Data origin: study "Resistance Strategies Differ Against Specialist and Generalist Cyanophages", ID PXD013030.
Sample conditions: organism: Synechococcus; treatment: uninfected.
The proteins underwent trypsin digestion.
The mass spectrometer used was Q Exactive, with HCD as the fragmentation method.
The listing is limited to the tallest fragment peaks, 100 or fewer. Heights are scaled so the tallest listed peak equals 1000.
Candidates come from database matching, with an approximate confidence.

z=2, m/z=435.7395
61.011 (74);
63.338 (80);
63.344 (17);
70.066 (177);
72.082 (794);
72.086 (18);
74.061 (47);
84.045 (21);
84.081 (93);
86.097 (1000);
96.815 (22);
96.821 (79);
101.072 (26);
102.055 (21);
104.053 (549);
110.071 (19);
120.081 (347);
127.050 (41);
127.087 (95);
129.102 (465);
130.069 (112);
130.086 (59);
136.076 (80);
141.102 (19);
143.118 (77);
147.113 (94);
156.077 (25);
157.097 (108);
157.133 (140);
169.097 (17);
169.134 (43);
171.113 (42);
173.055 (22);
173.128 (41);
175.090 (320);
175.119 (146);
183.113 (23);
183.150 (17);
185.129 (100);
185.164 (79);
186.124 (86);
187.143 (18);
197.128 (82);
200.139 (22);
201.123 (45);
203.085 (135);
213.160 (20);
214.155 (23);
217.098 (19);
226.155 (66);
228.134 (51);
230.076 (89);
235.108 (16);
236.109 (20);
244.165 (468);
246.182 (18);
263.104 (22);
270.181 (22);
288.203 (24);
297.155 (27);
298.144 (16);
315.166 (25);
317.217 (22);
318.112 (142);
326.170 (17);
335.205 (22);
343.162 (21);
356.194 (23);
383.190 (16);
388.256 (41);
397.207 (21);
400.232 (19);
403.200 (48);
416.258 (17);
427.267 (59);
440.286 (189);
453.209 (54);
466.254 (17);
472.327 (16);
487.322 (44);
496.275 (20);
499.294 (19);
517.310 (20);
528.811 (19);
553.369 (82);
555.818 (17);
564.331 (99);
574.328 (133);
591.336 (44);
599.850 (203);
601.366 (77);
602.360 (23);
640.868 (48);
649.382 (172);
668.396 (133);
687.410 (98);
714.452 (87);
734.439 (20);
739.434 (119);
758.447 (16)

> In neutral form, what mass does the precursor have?
Evaluating 2 × (m/z − 1.00728) gives 869.464 Da.

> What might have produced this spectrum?
MADIPVPK, probability 99%

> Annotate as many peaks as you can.
immonium P: 70.066
immonium V: 72.082
immonium K-NH3: 84.081
immonium L/I: 86.097
immonium M: 104.053
y1-H2O: 129.102
y1-NH3: 130.086
y1: 147.113
PV-CO internal: 169.134
a2: 175.090
PV internal: 197.128
b2: 203.085
y2-H2O: 226.155
y2: 244.165
b3: 318.112
DIP internal: 326.170
ADIP internal: 397.207
y4: 440.286
y5: 553.369
y6: 668.396
y7: 739.434
Likely co-fragmented peptide: GVLNVAAVK, charge 2, m/z 435.77; its peaks: b2 157.097, y2 246.182, b3 270.181, y3 317.217, y4 388.256, y5 487.322, y6 601.366, y7 714.452